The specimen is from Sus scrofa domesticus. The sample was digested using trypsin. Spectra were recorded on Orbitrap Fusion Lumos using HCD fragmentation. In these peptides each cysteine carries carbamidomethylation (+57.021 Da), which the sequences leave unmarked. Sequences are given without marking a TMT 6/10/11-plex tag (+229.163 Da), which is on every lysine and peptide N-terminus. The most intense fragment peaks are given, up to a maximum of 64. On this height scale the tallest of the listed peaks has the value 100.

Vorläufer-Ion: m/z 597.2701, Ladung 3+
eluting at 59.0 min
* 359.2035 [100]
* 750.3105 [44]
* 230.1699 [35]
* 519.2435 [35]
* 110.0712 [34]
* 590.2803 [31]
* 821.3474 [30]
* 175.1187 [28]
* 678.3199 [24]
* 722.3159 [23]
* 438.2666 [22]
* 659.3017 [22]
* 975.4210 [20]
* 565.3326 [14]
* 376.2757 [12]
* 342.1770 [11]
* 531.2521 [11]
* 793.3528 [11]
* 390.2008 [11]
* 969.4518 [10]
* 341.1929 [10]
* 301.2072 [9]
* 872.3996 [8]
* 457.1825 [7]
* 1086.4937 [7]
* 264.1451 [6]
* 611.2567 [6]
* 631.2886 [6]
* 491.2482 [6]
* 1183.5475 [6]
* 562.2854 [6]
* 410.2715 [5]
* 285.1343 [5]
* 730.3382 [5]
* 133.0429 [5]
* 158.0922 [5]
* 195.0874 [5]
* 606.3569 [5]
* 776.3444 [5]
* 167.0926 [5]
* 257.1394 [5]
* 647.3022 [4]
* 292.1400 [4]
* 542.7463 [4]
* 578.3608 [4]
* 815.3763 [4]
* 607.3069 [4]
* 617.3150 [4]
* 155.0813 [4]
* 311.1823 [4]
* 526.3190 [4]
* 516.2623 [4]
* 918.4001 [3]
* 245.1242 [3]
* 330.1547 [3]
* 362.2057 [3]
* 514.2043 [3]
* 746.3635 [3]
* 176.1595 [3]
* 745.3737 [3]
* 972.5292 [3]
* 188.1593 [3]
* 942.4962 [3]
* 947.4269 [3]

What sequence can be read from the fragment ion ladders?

Precursor m/z 597.2701 at 3+ works out to 1788.788 Da neutral mass.

y series, read from the C-terminus, starting from water plus a proton (19.018):
y1 175.1187: +156.1009 = R
y3 359.2035: +184.0848 = perhaps P + S (order unknown)
y5 531.2521: +172.0486 = perhaps D + G (order unknown)
y6 678.3199: +147.0678 = F
y7 815.3763: +137.0564 = H
y8 872.3996: +57.0233 = G
y9 969.4518: +97.0522 = P
From the last y ion to the intact peptide (MH+): 820.34 = a gap, not read here

The b ladder begins at 1.007 (a proton) and is read from the N-terminus:
b1 390.2008: +389.1935 = C(+57.02) with the terminal +229.16
b2 519.2435: +129.0427 = E
b3 590.2803: +71.0368 = A
b4 750.3105: +160.0302 = C(+57.02)
b5 821.3474: +71.0369 = A
b6 918.4001: +97.0527 = P
b7 975.4210: +57.0209 = G

That gives CEACAPGHF<172.0486><184.0848>R; these steps do not settle the rest.

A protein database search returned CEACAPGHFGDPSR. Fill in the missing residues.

- GD: calculated 172.048, observed 172.0486
- PS: calculated 184.085, observed 184.0848
Calculated mass 1788.787 Da; observed 1788.788 Da.

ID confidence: near certain
Assigned peaks: y1+ (175.1187), y3+ (359.2035), y5+ (531.2521), y6+ (678.3199), y7+ (815.3763), y8+ (872.3996), y9+ (969.4518), b1+ (390.2008), b2+ (519.2435), b3+ (590.2803), b4+ (750.3105), b5+ (821.3474), b6+ (918.4001), b7+ (975.4210), y1-NH3+ (158.0922), y2-NH3+ (245.1242), y3-H2O+ (341.1929), y3-NH3+ (342.1770), a1+ (362.2057), a2+ (491.2482), a3+ (562.2854), a4+ (722.3159), a5+ (793.3528), a7+ (947.4269), int. PG (155.0813), int. GH-CO (167.0926), int. GH (195.0874), int. HF-CO (257.1394), int. HF (285.1343), int. PGH (292.1400), int. HFGD (457.1825), int. PGHFGD (611.2567), imm H (110.0712), imm C(cam) (133.0429), tag ion (230.1699)